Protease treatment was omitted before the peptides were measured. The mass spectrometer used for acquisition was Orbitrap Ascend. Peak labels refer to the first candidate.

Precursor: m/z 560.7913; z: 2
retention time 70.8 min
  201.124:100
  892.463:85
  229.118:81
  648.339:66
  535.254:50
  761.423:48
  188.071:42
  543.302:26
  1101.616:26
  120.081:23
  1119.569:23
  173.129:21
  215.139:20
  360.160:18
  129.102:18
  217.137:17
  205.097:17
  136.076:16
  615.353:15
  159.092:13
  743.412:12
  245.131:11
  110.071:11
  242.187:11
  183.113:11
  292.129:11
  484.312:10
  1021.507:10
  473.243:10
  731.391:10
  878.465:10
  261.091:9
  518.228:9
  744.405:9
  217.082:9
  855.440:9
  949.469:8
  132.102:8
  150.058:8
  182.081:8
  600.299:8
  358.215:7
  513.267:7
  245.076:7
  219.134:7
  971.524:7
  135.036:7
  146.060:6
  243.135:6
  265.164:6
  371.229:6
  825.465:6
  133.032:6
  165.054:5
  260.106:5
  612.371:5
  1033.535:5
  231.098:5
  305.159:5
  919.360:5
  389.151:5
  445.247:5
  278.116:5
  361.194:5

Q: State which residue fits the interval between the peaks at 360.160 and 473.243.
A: Observed difference: 113.083. Matching residue: leucine or isoleucine (L/I). Residue mass: 113.084.

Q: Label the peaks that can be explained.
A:
150.06,y1 +M
278.12,y2 +Q
535.25,y4 +KE
648.34,y5 +I
761.42,y6 +L
892.46,y7 +M
1021.51,y8 +E
229.12,b2 +VE
360.16,b3 +M
473.24,b4 +L
971.52,b8
260.11,y2-18
261.09,y2-17
389.15,y3-18
518.23,y4-17
743.41,y6-18
201.12,a2
445.25,a4
217.14,internal ML-28
242.19,internal IK
245.13,internal ML
358.22,internal MLI
371.23,internal IKE
484.31,internal LIKE

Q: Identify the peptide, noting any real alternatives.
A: VEMLIKEQM (near certain, 99%)

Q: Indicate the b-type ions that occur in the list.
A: b2, b3, b4 and b8.

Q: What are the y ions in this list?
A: y1, y2, y4, y5, y6, y7 and y8.

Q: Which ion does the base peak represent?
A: m/z 201.124 represents a2, namely the first 2 residues (VE), charge 1+, minus CO.